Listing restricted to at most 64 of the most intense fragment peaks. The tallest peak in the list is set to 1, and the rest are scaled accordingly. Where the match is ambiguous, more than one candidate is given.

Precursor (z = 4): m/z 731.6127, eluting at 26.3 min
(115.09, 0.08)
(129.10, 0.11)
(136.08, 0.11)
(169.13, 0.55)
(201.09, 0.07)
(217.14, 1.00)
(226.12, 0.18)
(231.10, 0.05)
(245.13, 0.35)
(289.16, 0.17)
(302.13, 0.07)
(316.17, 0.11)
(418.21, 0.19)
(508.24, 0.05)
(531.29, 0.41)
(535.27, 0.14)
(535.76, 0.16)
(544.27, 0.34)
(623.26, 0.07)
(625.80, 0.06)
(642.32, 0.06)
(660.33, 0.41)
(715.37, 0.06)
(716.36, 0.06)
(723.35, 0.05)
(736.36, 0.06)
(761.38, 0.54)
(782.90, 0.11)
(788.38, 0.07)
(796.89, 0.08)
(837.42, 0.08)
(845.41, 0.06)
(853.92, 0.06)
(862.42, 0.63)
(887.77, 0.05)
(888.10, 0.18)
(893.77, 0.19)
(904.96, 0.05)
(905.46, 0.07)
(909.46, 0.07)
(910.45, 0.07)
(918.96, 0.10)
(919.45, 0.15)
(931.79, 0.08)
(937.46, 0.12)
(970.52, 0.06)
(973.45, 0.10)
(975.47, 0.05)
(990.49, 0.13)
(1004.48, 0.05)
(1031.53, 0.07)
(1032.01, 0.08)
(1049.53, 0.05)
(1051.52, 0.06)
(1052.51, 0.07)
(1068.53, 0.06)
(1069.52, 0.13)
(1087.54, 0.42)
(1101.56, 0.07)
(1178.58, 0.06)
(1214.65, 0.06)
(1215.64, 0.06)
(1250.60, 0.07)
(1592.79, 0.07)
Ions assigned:
289.16 y2
418.21 y3
531.29 y4
660.33 y5
761.38 y6
862.42 y7
990.49 y8
1087.54 y9
544.27 y9²⁺
1250.60 y10
625.80 y10²⁺
1004.48 y17²⁺
1068.53 y18²⁺
893.77 y23³⁺
937.46 y24³⁺
245.13 b2
316.17 b3
788.38 b7
1101.56 b10
1214.65 b11
837.42 b15²⁺
918.96 b16²⁺
642.32 y5-H2O
973.45 y8-NH3
1069.52 y9-H2O
535.27 y9-H2O²⁺
535.76 y9-NH3²⁺
910.45 b16-NH3²⁺
217.14 a2
201.09 int. AE
226.12 int. PQ
231.10 int. ET
302.13 int. AET
508.24 int. KSEY
136.08 Y immonium
Candidate sequences:
* IMAETLEKNAIDKSEYPQTTELENR	99%
Modifications: none
Chemical formula: C124H203N33O46S
Calculated monoisotopic mass: 2922.4281 Da
Error: -2.2 ppm
Intensity explained: 72%
Source protein: Glutamate decarboxylase (CPZ25_017700, A0A4P9CDW7)
Position in protein: 77-101
Measured neutral mass: 2922.422 Da

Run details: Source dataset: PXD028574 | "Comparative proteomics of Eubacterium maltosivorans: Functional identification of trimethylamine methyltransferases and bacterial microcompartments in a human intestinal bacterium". The sample was obtained from Eubacterium maltosivorans. Sample details: material: cells; medium: basal medium with 2.5 g/L peptone and 2.5 g/L yeast extract; treatment: choline; dose: 20 mM; time: late exponential phase. Protease for the digest: trypsin. MS/MS on Orbitrap Exploris 480, fragmentation by HCD.